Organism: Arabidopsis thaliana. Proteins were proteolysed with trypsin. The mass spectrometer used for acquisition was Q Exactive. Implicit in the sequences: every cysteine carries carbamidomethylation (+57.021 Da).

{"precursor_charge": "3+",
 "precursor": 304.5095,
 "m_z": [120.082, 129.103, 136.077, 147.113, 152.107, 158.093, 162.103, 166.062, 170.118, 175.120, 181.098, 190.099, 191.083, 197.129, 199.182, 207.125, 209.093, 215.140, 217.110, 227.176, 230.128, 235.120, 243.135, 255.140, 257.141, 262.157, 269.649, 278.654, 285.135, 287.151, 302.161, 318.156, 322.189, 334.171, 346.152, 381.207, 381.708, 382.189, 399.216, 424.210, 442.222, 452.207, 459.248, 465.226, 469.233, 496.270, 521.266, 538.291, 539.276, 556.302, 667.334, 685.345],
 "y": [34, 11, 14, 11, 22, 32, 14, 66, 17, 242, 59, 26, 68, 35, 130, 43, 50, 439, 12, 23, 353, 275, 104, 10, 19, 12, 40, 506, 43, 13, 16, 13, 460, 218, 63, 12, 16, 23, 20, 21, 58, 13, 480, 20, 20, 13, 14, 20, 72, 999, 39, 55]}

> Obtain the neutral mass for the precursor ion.
The calculation (m/z − 1.00728) × 3 returns 910.507 Da.

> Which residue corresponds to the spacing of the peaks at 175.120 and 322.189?
The observed gap, 147.069, agrees with the residue mass of phenylalanine (F), 147.068.

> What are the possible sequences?
LLEPHFR (99%)

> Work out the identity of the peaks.
120.082 (imm(F)), 158.093 (y1-NH3), 175.120 (y1), 199.182 (a2), 207.125 (internal PH-CO), 215.140 (internal LE-CO), 227.176 (b2), 230.128 (y3^2), 235.120 (internal PH), 243.135 (internal LE), 257.141 (internal HF-CO), 278.654 (y4^2), 285.135 (internal HF), 322.189 (y2), 334.171 (y5-H2O^2), 382.189 (internal PHF), 442.222 (y3-NH3), 459.248 (y3), 538.291 (y4-H2O), 539.276 (y4-NH3), 556.302 (y4), 667.334 (y5-H2O), 685.345 (y5)

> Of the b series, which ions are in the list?
b2.

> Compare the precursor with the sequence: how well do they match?
Expected m/z 304.5081; deviation +4.6 ppm.

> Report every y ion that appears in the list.
y1, y2, y3, y4 and y5.

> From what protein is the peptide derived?
Linoleate 9S-lipoxygenase 1 (LOX1, Q06327), residues 547 to 553 (shared; other genes: 2).